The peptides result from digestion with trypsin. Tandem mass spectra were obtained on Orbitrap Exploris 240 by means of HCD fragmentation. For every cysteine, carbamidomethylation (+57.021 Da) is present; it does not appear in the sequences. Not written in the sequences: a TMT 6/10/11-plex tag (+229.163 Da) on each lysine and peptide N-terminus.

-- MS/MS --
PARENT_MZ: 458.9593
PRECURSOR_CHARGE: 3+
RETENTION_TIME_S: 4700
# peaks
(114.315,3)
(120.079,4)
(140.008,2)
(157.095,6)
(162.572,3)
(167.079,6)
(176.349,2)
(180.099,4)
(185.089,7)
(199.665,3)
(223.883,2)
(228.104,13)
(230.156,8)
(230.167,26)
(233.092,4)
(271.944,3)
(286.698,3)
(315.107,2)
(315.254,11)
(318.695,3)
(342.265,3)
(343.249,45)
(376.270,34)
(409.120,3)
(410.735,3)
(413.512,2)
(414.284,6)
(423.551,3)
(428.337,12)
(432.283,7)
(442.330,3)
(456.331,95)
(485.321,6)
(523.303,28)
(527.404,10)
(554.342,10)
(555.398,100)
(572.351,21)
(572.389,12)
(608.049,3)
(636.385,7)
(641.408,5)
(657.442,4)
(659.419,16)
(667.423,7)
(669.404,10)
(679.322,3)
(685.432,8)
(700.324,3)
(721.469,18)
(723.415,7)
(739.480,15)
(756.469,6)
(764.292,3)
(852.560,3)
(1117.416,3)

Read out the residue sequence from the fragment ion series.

For precursor m/z 458.9593 and charge 3+: neutral mass 1373.856 Da.

The y series is read from the C-terminus and starts from water plus a proton (19.018):
y1 376.270: +357.252 = K(+229.16)
y2 523.303: +147.033 = M(+15.99)
y3 636.385: +113.082 = L/I
y4 723.415: +87.030 = S
Last y -> MH+ (whole peptide): 651.45 = a gap, not read here

Stepping through the b ions from the N-terminus, beginning from a proton (1.007):
b1 343.249: +342.242 = L/I with the terminal +229.16
b2 456.331: +113.082 = L/I
b3 555.398: +99.067 = V
b5 739.480: +184.082 = maybe P + S; order not shown
b6 852.560: +113.080 = L/I
Subtract the last b ion from the whole peptide (MH+, less water): 504.29 = maybe K(+229.16) + M(+15.99); order not shown

Given the precursor mass, the b ion at 555.398 and the y ion at 723.415 break bonds that are 97.06 apart: P

matched_peptide = LLVPSLM(+15.99)K; calculated_mass = 1373.872 Da. Telling L from I takes more than these masses.

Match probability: 0.99
Peak annotations: internal PS-CO (157.095), internal PS-H2O (167.079), internal PS (185.089), intact tag (230.167), y3-CH4SO++ (286.698), a1 (315.254), y3++ (318.695), b1 (343.249), y1 (376.270), y5++ (410.735), a2 (428.337), b2 (456.331), y2 (523.303), a3 (527.404), b3 (555.398), y3-CH4SO (572.389), y3 (636.385), y4-CH4SO (659.419), b5-H2O (721.469), y4 (723.415), b5 (739.480), y5-CH4SO (756.469), b6 (852.560)